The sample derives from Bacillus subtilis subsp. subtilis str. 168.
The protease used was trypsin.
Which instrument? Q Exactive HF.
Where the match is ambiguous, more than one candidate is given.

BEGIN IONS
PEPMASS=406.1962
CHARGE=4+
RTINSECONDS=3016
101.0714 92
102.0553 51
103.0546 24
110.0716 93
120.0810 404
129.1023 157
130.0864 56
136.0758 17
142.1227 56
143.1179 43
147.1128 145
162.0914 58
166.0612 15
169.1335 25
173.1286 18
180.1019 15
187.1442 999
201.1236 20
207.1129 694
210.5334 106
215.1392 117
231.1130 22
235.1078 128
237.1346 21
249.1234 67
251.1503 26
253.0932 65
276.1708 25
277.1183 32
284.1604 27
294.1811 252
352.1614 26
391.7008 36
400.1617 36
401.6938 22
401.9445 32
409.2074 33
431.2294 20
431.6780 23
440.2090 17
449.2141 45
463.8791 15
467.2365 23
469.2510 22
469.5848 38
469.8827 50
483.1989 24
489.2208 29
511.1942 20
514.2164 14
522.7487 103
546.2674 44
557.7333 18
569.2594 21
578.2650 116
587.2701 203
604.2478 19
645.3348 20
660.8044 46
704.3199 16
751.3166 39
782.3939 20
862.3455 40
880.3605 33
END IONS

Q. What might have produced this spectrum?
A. TISFEFDHVHDFK
Posterior probability: 0.99

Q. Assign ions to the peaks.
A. 102.0553 = imm. E | 110.0716 = imm. H | 120.0810 = imm. F | 129.1023 = y1-H2O | 130.0864 = y1-NH3 | 147.1128 = y1 | 173.1286 = internal-IS-CO | 187.1442 = a2 | 201.1236 = internal-IS | 207.1129 = internal-SF-CO | 215.1392 = b2 | 235.1078 = internal-SF | 237.1346 = internal-HV | 249.1234 = internal-FE-CO | 253.0932 = internal-DH | 276.1708 = y2-H2O | 277.1183 = internal-FE | 284.1604 = b3-H2O | 294.1811 = y2 | 352.1614 = internal-DHV | 391.7008 = y6^2+ | 400.1617 = internal-FDH | 401.6938 = precursor-H2O^4+ | 401.9445 = precursor-NH3^4+ | 409.2074 = y3 | 431.2294 = b4-H2O | 440.2090 = y7-H2O^2+ | 449.2141 = y7^2+ | 469.8827 = y11^3+ | 489.2208 = b8^2+ | 522.7487 = y8^2+ | 546.2674 = y4 | 578.2650 = y9-H2O^2+ | 587.2701 = y9^2+ | 645.3348 = y5 | 660.8044 = y10^2+ | 704.3199 = y11^2+ | 782.3939 = y6

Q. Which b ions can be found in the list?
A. b2 and b8.

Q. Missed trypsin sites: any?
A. There are none.

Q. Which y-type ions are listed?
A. y1, y2, y3, y4, y5, y6, y7, y8, y9, y10 and y11.

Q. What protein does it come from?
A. 2-oxoglutarate dehydrogenase E1 component (odhA, P23129), residues 153 to 165.